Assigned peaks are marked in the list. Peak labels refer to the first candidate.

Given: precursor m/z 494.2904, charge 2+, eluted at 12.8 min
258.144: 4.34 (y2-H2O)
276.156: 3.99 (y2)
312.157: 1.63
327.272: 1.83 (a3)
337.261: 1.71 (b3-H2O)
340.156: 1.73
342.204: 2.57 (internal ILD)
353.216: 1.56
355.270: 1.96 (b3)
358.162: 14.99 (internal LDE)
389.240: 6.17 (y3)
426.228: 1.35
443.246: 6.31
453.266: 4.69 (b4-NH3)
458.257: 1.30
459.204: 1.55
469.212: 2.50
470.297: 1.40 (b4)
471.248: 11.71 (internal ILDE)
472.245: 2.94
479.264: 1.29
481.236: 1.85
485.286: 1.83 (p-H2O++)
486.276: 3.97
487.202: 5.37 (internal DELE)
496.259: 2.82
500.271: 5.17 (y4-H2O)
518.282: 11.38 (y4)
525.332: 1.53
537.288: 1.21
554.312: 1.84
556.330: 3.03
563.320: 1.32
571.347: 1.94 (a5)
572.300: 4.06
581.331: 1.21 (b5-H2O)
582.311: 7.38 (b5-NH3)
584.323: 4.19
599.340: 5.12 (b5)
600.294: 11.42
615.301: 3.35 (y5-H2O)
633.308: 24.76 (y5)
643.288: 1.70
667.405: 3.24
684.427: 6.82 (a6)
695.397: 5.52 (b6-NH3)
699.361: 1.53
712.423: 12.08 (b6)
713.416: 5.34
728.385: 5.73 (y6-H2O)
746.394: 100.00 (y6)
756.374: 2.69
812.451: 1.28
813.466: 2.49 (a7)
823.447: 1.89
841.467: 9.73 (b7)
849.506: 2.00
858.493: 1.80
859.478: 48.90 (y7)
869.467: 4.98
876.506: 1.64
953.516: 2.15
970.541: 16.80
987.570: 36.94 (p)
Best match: KILDELEK
ID confidence: 0.99
Mods: none | Monoisotopic mass: 986.5648 Da | Matched intensity: 77% | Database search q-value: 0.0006 | Order not shown by the fragments: none

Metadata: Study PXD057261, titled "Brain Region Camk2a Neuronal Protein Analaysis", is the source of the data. The sample is from Mus musculus. Experimental condition: extract: BONCAT-labelled protein enrichment (DBCO beads). Digestion protease: trypsin. The data come from timsTOF Pro.